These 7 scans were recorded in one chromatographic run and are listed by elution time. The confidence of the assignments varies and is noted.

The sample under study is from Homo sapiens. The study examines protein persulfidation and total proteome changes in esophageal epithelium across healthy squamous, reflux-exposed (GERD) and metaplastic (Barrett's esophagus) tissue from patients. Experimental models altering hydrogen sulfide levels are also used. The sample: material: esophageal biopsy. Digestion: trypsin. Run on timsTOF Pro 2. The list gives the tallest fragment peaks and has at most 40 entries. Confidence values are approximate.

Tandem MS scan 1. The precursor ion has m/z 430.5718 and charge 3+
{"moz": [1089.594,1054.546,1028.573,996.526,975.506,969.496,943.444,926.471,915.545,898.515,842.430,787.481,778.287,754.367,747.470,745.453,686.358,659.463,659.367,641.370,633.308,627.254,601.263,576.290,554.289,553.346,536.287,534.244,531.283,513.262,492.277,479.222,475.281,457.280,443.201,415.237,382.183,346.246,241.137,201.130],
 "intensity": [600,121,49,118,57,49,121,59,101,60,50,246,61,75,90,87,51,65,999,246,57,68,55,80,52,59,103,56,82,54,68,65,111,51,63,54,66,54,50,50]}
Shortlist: {"SLSSQKPSVGATK": "90%"}
Precursor mass error: -4.0 ppm; Explained intensity: 54%
Assignments:
457.280,y(5)-H2O
475.281,y(5)
513.262,b(11)-NH3++
536.287,y(11)-H2O++
641.370,y(7)-H2O
659.367,y(7)
787.481,y(8)
898.515,y(9)-NH3
1089.594,y(11)

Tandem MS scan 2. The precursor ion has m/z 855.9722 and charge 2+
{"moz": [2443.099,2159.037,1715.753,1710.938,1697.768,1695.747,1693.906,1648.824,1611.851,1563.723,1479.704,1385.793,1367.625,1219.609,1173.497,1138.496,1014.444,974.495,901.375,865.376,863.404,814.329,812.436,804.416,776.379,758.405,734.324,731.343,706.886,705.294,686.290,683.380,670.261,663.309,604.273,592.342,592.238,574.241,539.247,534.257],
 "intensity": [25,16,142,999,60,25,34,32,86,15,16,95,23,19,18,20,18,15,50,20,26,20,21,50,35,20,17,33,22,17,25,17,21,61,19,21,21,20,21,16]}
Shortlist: {"VPEPGSIKVPDQGFIK": "90%"}
Precursor mass error: -3.1 ppm; Explained intensity: 56%
Assignments:
592.342,y(5)
804.416,y(7)
1385.793,y(13)
1611.851,y(15)
1710.938,p

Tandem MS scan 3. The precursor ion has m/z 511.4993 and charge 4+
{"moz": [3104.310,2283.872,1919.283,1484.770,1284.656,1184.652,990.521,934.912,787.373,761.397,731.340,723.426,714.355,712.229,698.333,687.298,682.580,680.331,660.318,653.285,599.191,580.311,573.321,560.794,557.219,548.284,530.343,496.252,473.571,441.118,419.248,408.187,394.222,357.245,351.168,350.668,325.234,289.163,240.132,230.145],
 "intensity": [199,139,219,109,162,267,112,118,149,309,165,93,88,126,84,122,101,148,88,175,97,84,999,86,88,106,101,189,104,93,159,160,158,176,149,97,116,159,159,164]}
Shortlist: {"KDAEEWFFTKTEELNR": "90%"}
Precursor mass error: -3.1 ppm; Explained intensity: 9%
Assignments:
289.163,y(2)
560.794,y(9)-NH3++
660.318,y(5)
990.521,y(8)
1284.656,y(10)

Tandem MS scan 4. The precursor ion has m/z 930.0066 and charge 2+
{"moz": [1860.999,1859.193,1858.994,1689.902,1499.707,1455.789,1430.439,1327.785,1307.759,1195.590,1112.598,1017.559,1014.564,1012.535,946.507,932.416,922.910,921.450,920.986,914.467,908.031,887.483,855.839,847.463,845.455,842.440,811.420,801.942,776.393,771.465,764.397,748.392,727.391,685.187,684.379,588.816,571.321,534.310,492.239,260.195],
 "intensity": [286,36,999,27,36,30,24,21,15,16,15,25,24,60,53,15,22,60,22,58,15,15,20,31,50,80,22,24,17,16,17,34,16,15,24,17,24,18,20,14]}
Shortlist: {"AVSFKSQVVAGTNYFIK": "90%"}
Precursor mass error: -0.1 ppm; Explained intensity: 55%
Assignments:
260.195,y(2)
684.379,y(5)
748.392,b(7)
842.440,y(7)
847.463,b(8)
920.986,p-H2O++
1012.535,y(9)
1017.559,b(10)
1858.994,p

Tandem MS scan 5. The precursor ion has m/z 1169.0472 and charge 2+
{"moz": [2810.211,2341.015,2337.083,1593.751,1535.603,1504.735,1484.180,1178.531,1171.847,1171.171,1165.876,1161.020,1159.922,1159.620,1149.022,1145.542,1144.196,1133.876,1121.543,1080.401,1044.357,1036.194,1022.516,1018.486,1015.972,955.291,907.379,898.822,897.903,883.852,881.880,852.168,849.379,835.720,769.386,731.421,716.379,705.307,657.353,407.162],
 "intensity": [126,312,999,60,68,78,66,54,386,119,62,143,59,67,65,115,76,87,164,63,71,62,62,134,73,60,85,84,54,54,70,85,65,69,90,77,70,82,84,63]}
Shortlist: {"ETEAALEFAQTQLAEQGEESR": "60%"}
Assignments:
705.307,y(6)
1018.486,y(9)
1593.751,y(14)
2337.083,p

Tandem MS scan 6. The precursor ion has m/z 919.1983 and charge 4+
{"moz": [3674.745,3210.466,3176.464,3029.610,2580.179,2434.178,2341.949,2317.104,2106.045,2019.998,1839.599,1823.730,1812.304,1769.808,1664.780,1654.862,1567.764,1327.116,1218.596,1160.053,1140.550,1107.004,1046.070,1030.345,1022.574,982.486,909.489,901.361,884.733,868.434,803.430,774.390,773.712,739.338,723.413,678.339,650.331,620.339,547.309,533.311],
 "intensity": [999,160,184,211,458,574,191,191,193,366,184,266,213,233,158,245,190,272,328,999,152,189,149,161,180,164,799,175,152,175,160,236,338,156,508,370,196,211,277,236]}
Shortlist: {"ILRDPAGWLAM[Oxidation]DPDSGQVTAVGTLDREDEQFVR": "90%"}
Precursor mass error: -5.5 ppm; Explained intensity: 44%
Assignments:
547.309,b(10)++
678.339,b(12)++
723.413,b(7)
773.712,y(21)+++
868.434,y(15)++
884.733,y(24)+++
909.489,b(8)
1022.574,b(9)
1160.053,y(21)++
1567.764,b(14)
2019.998,y(18)
2434.178,y(22)
3176.464,y(29)

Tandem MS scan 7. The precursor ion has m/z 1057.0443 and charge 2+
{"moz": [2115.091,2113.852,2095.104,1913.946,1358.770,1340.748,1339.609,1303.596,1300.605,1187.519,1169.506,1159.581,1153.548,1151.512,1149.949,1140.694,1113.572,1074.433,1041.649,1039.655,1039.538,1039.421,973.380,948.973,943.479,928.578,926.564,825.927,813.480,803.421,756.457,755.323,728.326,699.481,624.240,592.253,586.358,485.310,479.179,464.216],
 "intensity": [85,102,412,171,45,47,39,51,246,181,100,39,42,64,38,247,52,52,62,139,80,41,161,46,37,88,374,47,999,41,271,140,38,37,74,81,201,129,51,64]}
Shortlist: {"HMKTIVEMENSGLVHM[Oxidation]LK": "45%", "HMKTIVEM[Oxidation]ENSGLVHMLK": "15%"}
Too few site-determining ions to place the modification firmly.
Assignments (best match):
756.457,y(6)
813.480,y(7)
1300.605,b(11)
1339.609,b(12)-H2O